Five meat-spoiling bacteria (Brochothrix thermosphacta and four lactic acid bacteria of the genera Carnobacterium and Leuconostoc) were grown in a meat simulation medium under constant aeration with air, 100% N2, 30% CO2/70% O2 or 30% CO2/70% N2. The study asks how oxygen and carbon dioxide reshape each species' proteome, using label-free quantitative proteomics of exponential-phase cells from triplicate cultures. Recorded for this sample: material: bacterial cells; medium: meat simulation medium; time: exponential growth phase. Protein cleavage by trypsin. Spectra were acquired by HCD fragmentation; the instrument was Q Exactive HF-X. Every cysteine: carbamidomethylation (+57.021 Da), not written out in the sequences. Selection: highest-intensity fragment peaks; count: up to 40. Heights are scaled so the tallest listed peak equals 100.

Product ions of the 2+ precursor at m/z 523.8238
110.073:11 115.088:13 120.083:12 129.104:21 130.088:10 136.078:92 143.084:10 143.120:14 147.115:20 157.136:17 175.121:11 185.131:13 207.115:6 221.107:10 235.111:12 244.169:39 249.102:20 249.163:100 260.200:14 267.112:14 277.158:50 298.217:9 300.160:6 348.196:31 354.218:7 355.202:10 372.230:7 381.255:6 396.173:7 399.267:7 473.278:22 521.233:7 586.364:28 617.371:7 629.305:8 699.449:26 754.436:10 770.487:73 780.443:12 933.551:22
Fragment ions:
- y1-H2O, 129.104
- y1-NH3, 130.088
- imm Y, 136.078
- y1, 147.115
- int. AL-CO, 157.136
- int. AL, 185.131
- int. YA-CO, 207.115
- int. YA, 235.111
- y2, 244.169
- a2, 249.163
- b2, 277.158
- int. ALL, 298.217
- b3, 348.196
- y3-H2O, 354.218
- y3-NH3, 355.202
- y3, 372.230
- int. ALLT, 399.267
- y4, 473.278
- y5, 586.364
- y6, 699.449
- y7, 770.487
- y8, 933.551
Candidates:
- IYALLTQPK (prob. 0.99)
Elemental formula: C50H83N11O13
Error: +15.1 ppm
Cleavages seen: 8 of 8
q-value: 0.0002
From protein: HpcH/HpaI aldolase/citrate lyase family protein (RAK27_13175, A0AAW9JWD8)
Organism: Carnobacterium maltaromaticum